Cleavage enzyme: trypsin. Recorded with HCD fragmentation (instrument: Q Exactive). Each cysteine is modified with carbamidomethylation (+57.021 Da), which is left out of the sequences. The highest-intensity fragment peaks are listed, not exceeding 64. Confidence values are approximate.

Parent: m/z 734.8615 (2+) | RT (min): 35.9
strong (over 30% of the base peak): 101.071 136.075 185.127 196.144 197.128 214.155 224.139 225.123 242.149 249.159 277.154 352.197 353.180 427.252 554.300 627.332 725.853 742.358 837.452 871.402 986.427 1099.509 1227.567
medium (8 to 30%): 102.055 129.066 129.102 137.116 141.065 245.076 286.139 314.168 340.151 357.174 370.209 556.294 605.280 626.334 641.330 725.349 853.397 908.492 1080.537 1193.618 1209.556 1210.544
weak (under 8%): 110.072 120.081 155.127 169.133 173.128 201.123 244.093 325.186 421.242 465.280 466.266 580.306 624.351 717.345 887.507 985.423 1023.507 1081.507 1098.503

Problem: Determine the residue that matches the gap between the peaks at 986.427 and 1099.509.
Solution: Subtraction gives 113.082, which matches the residue mass of leucine or isoleucine (L/I) (113.084).

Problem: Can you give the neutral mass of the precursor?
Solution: By the relation M = (m/z − 1.00728) × 2, M is 1467.708 Da.

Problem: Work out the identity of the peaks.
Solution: 185.127 (y1 +R[Label:13C(6)15N(4)]); 314.168 (y2 +E); 427.252 (y3 +L); 556.294 (y4 +E); 627.332 (y5 +A); 742.358 (y6 +D); 871.402 (y7 +E); 986.427 (y8 +D); 1099.509 (y9 +L); 1227.567 (y10 +Q); 242.149 (b2 +QL); 370.209 (b3 +Q); 853.397 (y7-H2O); 1081.507 (y9-H2O); 1209.556 (y10-H2O); 1210.544 (y10-NH3); 605.280 (y10-H2O²⁺); 224.139 (b2-H2O); 225.123 (b2-NH3); 352.197 (b3-H2O); 353.180 (b3-NH3); 465.280 (b4-H2O); 466.266 (b4-NH3); 580.306 (b5-H2O); 101.071 (a1); 214.155 (a2); 725.853 (precursor-H2O²⁺); 245.076 (internal-DE); 357.174 (internal-QLD); 102.055 (Imm-E)

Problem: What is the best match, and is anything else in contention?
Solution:
- QLQLDEDAELER[Label:13C(6)15N(4)] (confidence 99%)